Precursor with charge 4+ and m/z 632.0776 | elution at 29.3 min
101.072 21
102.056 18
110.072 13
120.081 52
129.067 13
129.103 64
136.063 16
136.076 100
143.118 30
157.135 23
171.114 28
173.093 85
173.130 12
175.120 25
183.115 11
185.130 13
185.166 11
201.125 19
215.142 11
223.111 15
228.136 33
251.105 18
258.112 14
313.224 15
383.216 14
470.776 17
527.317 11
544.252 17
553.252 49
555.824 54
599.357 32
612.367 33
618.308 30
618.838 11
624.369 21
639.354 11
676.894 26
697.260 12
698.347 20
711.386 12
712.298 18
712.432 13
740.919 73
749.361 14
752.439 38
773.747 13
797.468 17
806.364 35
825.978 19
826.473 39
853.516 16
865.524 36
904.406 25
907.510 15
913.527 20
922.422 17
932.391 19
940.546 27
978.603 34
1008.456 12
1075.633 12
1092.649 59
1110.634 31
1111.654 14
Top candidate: FTDGYQYGLGAEIGISTQKLHAR (confidence 0.99)
Mods: none
Molecular formula: C113H173N31O35
Calculated mass: 2524.2710 Da
Mass error: +4.1 ppm
Cleavages seen: 12 of 22
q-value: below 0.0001
Source protein: Gamma-glutamyl phosphate reductase (proA, A0A1M6FHS5)
Neutral mass: 2524.281 Da
Fragment ions:
Imm-Q 101.072
Imm-E 102.056
Imm-H 110.072
Imm-F 120.081
Imm-Y 136.076
y1 175.120
internal GLG 228.136
internal GAE 258.112
y3 383.216
y8(2+) 470.776
y9(2+) 527.317
y10(2+) 555.824
y11(2+) 612.367
y12(2+) 676.894
b6 712.298
y14(2+) 740.919
y15(2+) 797.468
y16(2+) 825.978
y7 853.516
y17(2+) 907.510
b8 932.391
y8 940.546
y10-H2O 1092.649
y10 1110.634

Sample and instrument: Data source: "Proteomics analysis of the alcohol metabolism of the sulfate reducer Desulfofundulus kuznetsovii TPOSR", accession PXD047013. Species sampled: Desulfofundulus sp. TPOSR. Conditions of this sample: strain: TPOSR (DSM 110707); genome: GCF_011393055.1; material: cells; treatment: lactate (20 mM) as electron donor; time: mid-exponential phase. Proteolysis: trypsin. Mass spectrometer Orbitrap Exploris 480, fragmentation HCD.